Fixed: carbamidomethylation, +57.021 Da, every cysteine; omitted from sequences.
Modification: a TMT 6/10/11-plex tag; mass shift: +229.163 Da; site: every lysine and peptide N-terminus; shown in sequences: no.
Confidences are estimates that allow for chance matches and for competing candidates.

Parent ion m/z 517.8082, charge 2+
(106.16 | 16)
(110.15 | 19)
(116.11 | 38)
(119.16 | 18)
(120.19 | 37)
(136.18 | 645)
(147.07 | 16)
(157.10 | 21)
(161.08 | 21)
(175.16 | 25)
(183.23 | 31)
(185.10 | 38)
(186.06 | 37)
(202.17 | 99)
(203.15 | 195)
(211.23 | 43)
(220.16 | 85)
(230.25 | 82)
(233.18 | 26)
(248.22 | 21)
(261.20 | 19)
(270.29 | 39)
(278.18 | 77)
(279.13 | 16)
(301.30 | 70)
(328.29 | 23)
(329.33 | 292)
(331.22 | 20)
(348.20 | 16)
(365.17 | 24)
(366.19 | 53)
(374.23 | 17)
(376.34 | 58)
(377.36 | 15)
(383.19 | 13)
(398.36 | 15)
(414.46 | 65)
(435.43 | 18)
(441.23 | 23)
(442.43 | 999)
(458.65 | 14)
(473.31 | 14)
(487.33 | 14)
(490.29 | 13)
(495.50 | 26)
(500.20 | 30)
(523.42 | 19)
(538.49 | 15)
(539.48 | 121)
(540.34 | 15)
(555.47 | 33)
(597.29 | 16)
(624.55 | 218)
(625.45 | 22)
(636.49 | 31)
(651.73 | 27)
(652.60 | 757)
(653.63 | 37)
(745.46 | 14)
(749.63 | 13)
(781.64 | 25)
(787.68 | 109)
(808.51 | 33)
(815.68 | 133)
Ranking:
1. VIPLYNS | 99%
Mods: only the fixed ones | Molecular formula: C46[13C]4H80N9[15N]O13 | Precursor error: +0.7 ppm | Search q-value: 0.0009 | Neutral mass: 1033.602 Da | Order not fixed by the main ion series: none
Labelled peaks: b2 442.43 | b4 652.60 | immonium Y 136.18 | b1 329.33 | a4 624.55 | y2-NH3 203.15 | b5 815.68 | b3 539.48 | a5 787.68 | y2-H2O 202.17 | y2 220.16 | a1 301.30 | a2 414.46 | y3-NH3 366.19 | b4 iso1 653.63 | y3-H2O 365.17 | y1 106.16 | b3 iso1 540.34

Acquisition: Origin (species): Homo sapiens. Protein cleavage by trypsin. Run on Orbitrap Fusion, fragmented with HCD. Fragment tolerance: 0.5 m/z.